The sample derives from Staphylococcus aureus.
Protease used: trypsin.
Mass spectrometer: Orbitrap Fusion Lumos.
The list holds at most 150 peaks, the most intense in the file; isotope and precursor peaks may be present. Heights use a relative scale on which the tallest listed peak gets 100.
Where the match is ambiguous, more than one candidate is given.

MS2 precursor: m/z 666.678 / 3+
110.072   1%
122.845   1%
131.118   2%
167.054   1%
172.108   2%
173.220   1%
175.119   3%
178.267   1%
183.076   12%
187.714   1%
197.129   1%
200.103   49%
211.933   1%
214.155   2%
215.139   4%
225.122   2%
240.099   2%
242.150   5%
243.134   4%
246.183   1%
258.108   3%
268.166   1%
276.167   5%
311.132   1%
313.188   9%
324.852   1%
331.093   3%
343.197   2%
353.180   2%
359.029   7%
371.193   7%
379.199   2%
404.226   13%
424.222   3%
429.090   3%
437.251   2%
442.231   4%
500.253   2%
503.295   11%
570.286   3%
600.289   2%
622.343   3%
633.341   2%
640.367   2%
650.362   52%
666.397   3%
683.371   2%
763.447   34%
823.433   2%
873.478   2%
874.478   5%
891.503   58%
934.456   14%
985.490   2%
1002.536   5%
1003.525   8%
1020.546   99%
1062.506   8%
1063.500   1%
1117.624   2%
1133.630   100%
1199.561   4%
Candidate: IQTLTELHGAPGFEEEVK (prob. 90%)
Modifications: none; Share of listed intensity explained: 7%; Bonds covered: 7 of 17; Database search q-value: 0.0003; Neutral mass: 1997.012 Da
Fragment matches: [(934.456, "y8"), (1062.506, "y10"), (242.150, "b2"), (1199.561, "y11"), (600.289, "y11^2"), (683.371, "b13^2"), (214.155, "a2"), (343.197, "b3"), (225.122, "b2-NH3"), (246.183, "y2"), (110.072, "H immonium"), (1063.500, "y10 isotope")]